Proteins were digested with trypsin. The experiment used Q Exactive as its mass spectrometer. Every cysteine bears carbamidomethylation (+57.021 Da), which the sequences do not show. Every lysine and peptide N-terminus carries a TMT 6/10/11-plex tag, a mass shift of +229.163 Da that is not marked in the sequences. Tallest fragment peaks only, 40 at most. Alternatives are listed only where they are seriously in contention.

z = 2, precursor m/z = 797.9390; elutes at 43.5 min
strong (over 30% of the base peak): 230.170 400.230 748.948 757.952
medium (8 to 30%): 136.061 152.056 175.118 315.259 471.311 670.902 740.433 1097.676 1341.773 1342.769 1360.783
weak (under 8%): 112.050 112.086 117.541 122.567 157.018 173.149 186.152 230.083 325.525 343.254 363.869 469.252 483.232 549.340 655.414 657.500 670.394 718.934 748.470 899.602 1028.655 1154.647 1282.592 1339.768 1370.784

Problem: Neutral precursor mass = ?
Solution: 1593.863 Da, where the mass equals 2 times (m/z − 1.00728).

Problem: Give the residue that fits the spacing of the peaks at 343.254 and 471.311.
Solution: The gap equals 128.057 and corresponds to glutamine (Q), which has a residue mass of 128.059.

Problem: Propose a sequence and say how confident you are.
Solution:
#1 LQAKES[+79.9663]PQR (0.99)

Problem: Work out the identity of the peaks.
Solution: y1 at 175.118; y3 at 400.230; b1 at 343.254; b2 at 471.311; b4 at 899.602; b5 at 1028.655; y4-H3PO4 at 469.252; y8-H3PO4 at 1154.647; b6-H3PO4 at 1097.676; b6-H3PO4++ at 549.340; a1 at 315.259; p-H3PO4++ at 748.948; imm. R-NH3 at 112.086; cleaved tag at 230.170

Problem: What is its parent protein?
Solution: WD repeat-containing protein 43 (WDR43, Q15061), residues 72 to 80.